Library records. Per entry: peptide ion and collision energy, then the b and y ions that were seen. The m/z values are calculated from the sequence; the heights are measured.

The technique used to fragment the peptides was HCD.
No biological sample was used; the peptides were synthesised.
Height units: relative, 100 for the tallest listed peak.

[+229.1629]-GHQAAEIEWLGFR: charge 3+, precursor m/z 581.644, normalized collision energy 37
175.119	12	y1
212.629	7	b2(2+)
276.658	100	b3(2+)
287.192	7	b1
312.177	88	b4(2+)
322.187	2	y2
339.690	1	y5(2+)
347.695	40	b5(2+)
379.209	20	y3
404.211	2	y6(2+)
412.217	41	b6(2+)
424.251	58	b2
468.759	3	b7(2+)
492.293	17	y4
533.280	3	b8(2+)
552.309	12	b3
623.346	9	b4
678.372	28	y5
694.383	7	b5
807.415	25	y6
823.426	11	b6
920.499	13	y7
936.510	1	b7
1049.542	10	y8
1065.553	2	b8
1120.579	9	y9
1191.616	4	y10

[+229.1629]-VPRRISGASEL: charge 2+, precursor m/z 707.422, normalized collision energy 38
132.102	5	y1
329.239	100	b1
348.177	5	y3
426.291	7	b2
498.319	11	b7(2+)
533.838	7	b8(2+)
543.307	39	y10(2+)
577.354	18	b9(2+)
582.393	8	b3
641.875	95	b10(2+)
738.494	5	b4
832.452	15	y8
1085.606	34	y10

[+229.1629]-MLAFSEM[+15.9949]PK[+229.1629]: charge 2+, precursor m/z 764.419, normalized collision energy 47
361.211	100	b1
376.276	21	y1
473.328	50	y2
474.295	55	b2
545.332	47	b3
692.400	15	b4
749.406	2	y4
779.432	11	b5
908.475	4	b6

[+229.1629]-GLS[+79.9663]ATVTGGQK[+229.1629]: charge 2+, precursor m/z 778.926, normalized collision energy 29
287.192	49	b1
376.276	100	y1
400.276	68	b2
504.334	21	y2
561.356	21	y3
567.274	7	b3
618.377	63	y4
719.425	92	y5
818.493	37	y6
919.541	31	y7
990.578	54	y8
1181.577	9	b10

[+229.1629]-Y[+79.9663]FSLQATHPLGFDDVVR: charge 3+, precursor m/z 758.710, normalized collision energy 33
175.119	19	y1
373.256	18	y3
488.283	9	y4
509.272	20	y9(2+)
577.801	10	y10(2+)
629.297	16	b8(2+)
707.300	7	b3
734.365	9	b10(2+)
762.876	5	b11(2+)
807.400	34	y7
820.384	15	b4
893.924	6	b13(2+)
920.484	12	y8
948.443	14	b5
951.437	10	b14(2+)
1000.971	5	b15(2+)
1017.536	100	y9
1120.528	9	b7
1154.595	8	y10
1255.643	5	y11

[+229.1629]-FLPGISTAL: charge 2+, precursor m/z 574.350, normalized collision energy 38
132.102	8	y1
203.139	10	y2
377.239	13	b1
490.323	46	b2
644.397	100	b4
658.377	1	y7
757.481	23	b5
844.513	9	b6
945.561	2	b7
1016.598	2	b8

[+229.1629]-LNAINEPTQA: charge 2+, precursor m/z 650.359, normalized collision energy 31
218.114	22	y2
319.161	6	y3
343.254	11	b1
416.214	37	y4
457.297	6	b2
528.334	32	b3
641.418	49	b4
755.461	39	b5
884.504	100	b6
981.557	4	b7
1082.604	11	b8